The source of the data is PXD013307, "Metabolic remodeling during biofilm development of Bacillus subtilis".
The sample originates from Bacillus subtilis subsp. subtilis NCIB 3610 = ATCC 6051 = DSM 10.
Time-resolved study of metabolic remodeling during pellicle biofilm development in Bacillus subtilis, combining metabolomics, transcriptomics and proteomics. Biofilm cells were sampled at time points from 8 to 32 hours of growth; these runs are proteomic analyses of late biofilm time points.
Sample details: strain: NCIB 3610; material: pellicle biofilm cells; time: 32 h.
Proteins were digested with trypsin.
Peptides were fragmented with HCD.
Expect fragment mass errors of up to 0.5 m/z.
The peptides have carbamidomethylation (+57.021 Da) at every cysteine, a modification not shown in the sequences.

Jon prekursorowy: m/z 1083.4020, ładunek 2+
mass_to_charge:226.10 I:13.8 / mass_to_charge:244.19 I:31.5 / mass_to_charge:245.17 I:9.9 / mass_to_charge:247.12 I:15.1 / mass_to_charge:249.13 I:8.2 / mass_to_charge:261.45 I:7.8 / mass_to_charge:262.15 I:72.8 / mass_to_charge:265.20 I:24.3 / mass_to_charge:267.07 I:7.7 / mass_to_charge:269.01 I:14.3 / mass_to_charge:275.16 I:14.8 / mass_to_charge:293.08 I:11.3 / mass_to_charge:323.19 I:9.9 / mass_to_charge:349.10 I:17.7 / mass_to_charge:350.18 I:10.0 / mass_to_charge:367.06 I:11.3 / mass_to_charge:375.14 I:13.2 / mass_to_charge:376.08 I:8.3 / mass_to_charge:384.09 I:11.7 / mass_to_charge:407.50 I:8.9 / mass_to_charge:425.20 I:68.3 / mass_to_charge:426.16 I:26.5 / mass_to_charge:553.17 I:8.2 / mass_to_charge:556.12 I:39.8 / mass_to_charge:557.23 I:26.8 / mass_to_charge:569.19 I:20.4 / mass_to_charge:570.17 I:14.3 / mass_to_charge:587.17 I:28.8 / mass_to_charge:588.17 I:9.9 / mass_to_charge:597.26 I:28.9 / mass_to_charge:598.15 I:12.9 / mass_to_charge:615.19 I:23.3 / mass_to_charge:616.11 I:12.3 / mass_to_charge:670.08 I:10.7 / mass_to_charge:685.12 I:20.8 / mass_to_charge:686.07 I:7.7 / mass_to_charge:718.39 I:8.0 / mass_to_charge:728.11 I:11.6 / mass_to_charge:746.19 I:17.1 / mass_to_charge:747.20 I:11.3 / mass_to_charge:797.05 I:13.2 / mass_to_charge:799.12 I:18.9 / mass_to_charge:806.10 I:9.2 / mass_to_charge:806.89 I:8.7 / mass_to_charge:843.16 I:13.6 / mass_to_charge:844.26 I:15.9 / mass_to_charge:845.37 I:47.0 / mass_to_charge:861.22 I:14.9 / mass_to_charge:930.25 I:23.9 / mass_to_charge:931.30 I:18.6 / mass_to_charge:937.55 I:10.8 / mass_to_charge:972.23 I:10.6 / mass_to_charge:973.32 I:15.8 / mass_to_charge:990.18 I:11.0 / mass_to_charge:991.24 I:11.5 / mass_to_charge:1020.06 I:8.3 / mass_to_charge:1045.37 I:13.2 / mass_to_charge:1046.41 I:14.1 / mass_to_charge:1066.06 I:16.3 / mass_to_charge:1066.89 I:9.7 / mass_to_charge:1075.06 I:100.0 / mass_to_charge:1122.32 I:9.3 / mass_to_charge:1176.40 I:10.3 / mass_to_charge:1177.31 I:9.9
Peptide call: EYGQHMDEMDMNEMYDK - 0.99
Modifications: none | Calculated mass: 2164.7846 Da | Mass error: +2.2 ppm | Explained intensity: 43% | Backbone bonds with an ion: 12 of 16 | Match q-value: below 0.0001 | From protein: Ribonucleoside-diphosphate reductase subunit alpha (nrdE, P50620) | Position in protein: 309-325 | Protein's organism: Bacillus subtilis | Measured neutral mass: 2164.789 Da | Order not shown by the fragments: E1-Y2, G3-H5, D16-K17
Fragment annotation: 262.15 y2; 293.08 b2; 425.20 y3; 426.16 y3 isotope; 556.12 y4; 587.17 a5; 615.19 b5; 616.11 b5 isotope; 685.12 y5; 686.07 y5 isotope; 718.39 a6; 728.11 b6-H2O; 746.19 b6; 799.12 y6; 843.16 b7-H2O; 844.26 b7-NH3; 861.22 b7; 930.25 y7; 972.23 b8-H2O; 973.32 b8-NH3; 990.18 b8; 1045.37 y8; 1176.40 y9